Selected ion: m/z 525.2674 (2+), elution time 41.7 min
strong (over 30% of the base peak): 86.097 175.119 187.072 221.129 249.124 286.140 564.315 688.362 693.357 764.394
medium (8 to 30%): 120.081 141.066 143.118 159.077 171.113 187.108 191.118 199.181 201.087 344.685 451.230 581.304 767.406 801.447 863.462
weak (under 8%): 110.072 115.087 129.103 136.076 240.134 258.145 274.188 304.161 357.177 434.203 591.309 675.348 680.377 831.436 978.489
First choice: ADVAEIFER - 99%
Mods: none; Calculated mass: 1048.5189 Da; Precursor error: +1.3 ppm; Measured neutral mass: 1048.520 Da; Order not shown by the fragments: none
Fragment assignments: y1 (175.119), y2 (304.161), y3 (451.230), y4 (564.315), y5 (693.357), y6 (764.394), y7 (863.462), y8 (978.489), b2 (187.072), b3 (286.140), b4 (357.177), y3-NH3 (434.203), y5-H2O (675.348), a2 (159.077), a3 (258.145), int. VA-CO (143.118), int. VA (171.113), int. AE (201.087), L/I immonium (86.097), F immonium (120.081)

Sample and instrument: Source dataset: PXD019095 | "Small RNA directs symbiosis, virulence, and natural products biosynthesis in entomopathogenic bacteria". Sample source (organism): Photorhabdus laumondii. Enzyme used for proteolysis: trypsin. The instrument used was Q Exactive.